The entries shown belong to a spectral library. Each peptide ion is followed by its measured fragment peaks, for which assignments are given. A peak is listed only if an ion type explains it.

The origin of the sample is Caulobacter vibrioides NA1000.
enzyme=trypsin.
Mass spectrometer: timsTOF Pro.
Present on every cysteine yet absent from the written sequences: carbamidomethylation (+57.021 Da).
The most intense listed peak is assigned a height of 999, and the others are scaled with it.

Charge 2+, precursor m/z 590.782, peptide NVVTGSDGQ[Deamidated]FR
(214.121 | 22) <b2>; (296.163 | 29) <b3-NH3>; (313.185 | 70) <b3>; (322.188 | 24) <y2>;
(389.126 | 38) <int SDGQ[Deamidated]>; (425.690 | 32) <y8-H2O(2+)>; (475.222 | 69) <y9-H2O(2+)>; (508.249 | 203) <y4>;
(623.269 | 42) <y5>; (692.303 | 34) <y6-H2O>; (710.307 | 109) <y6>; (749.327 | 47) <y7-H2O>;
(767.330 | 541) <y7>; (850.371 | 144) <y8-H2O>; (868.375 | 884) <y8>; (967.445 | 999) <y9>
P(correct): 0.98

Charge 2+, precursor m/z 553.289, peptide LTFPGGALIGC
(236.067 | 329) <y2>; (344.192 | 71) <b3-H2O>; (349.149 | 234) <y3>; (396.226 | 174) <int PGGAL>;
(462.237 | 81) <y4>; (509.310 | 259) <int PGGALI>; (626.323 | 483) <b7-H2O>; (644.344 | 334) <b7>;
(739.416 | 536) <b8-H2O>; (757.423 | 999) <b8>; (852.500 | 105) <b9-H2O>; (891.456 | 61) <y9>;
(927.533 | 76) <b10>
P(correct): 0.95

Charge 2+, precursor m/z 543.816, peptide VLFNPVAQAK
(200.101 | 19) <int AQ>; (213.156 | 25) <b2>; (261.158 | 17) <int LF>; (262.117 | 137) <int FN>;
(271.137 | 20) <int AQA>; (328.197 | 37) <y3-H2O>; (342.212 | 19) <b3-H2O>; (417.239 | 106) <y4>;
(467.257 | 28) <int PVAQA>; (474.269 | 29) <b4>; (516.308 | 51) <y5>; (596.340 | 17) <y6-NH3>;
(613.367 | 999) <y6>; (727.411 | 142) <y7>; (857.444 | 20) <y8-NH3>; (874.475 | 384) <y8>;
(987.560 | 40) <y9>
P(correct): 0.99

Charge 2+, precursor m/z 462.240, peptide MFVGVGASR
(251.118 | 226) <a2>; (262.147 | 14) <y2>; (279.113 | 95) <b2>; (360.179 | 16) <b3-H2O>;
(373.183 | 17) <y4-NH3>; (378.181 | 30) <b3>; (390.210 | 192) <y4>; (435.208 | 15) <b4>;
(472.249 | 20) <y5-NH3>; (489.275 | 68) <y5>; (528.296 | 32) <y6-H2O>; (529.272 | 59) <y6-NH3>;
(546.297 | 999) <y6>; (627.358 | 15) <y7-H2O>; (628.344 | 59) <y7-NH3>; (645.365 | 695) <y7>;
(792.433 | 203) <y8>
P(correct): 0.99

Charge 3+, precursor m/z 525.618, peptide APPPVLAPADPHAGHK
(266.149 | 21) <b3>; (275.144 | 28) <y5(2+)>; (294.178 | 56) <int PPV>; (310.212 | 48) <int PVL>;
(341.192 | 19) <y3>; (381.247 | 83) <int PVLA>; (391.233 | 17) <int PPPV>; (407.262 | 112) <int PPVL>;
(412.233 | 40) <y4>; (437.237 | 37) <y13(3+)>; (456.230 | 24) <y9-H2O(2+)>; (462.265 | 11) <b5>;
(478.300 | 191) <int PPVLA>; (504.318 | 24) <int PPPVL>; (547.355 | 37) <a6>; (549.285 | 88) <y5>;
(575.354 | 71) <b6>; (606.821 | 13) <y12(2+)>; (646.339 | 706) <y6>; (743.346 | 13) <y7-H2O>;
(743.399 | 13) <y15-H2O(2+)>; (832.409 | 59) <y8>; (911.446 | 13) <y9-H2O>; (929.454 | 335) <y9>;
(929.502 | 69) <b10>; (982.484 | 25) <y10-H2O>; (1113.577 | 97) <y11>; (1309.698 | 131) <y13>;
(1388.741 | 209) <y14-H2O>; (1406.749 | 999) <y14>; (1485.793 | 44) <y15-H2O>; (1503.800 | 190) <y15>
P(correct): 0.99